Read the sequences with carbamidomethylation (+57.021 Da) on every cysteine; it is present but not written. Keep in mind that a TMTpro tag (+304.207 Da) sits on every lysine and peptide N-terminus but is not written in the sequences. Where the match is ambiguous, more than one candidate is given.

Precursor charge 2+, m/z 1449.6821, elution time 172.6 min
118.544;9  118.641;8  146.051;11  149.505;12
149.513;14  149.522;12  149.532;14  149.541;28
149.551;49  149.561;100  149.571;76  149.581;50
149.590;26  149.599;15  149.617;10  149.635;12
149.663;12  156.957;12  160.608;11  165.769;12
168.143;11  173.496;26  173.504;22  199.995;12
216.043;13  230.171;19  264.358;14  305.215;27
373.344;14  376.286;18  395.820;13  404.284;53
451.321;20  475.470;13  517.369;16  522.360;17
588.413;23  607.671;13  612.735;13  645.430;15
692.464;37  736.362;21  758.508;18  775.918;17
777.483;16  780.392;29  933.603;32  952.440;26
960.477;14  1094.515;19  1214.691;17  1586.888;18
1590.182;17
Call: VGCDESPSPSEQQVAQDTEEVFR (prob. 60%)
Precursor neutral mass: 2897.350 Da
Assignments: 305.215 = cleaved tag, 376.286 = a1, 404.284 = b1, 736.362 = b4, 780.392 = y6, 952.440 = b6, 1094.515 = y9

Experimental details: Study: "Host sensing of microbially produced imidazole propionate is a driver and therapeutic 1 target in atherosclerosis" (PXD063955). The material is from Mus musculus. Proteolysis: trypsin. These are HCD spectra acquired on Orbitrap Fusion.